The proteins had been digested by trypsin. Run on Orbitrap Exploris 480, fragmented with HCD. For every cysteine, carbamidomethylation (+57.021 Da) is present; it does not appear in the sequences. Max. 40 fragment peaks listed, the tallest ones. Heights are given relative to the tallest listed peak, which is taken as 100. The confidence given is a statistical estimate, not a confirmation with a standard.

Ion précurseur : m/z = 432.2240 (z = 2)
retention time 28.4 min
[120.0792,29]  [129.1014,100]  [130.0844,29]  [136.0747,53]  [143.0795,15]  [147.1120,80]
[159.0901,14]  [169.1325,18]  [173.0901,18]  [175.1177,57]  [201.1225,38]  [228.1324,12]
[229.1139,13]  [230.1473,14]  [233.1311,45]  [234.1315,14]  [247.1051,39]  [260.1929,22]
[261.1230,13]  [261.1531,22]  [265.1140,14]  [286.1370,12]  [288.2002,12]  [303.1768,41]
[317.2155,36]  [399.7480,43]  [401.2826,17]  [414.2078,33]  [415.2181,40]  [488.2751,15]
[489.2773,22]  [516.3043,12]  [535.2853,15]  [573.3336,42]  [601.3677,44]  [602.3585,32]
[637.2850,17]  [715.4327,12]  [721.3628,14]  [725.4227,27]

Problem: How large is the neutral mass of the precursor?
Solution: Result 862.433 Da; calc: (m/z − 1.00728) × 2.

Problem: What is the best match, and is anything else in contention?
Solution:
1. AAWM[Oxidation]ALGK - high, 95%

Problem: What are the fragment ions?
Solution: 129.1014 = y1-H2O, 147.1120 = y1, 317.2155 = y3, 130.0844 = y1-NH3, 535.2853 = y5, 143.0795 = b2, 159.0901 = imm W, 721.3628 = y6

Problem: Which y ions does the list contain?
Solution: y1, y3, y5 and y6.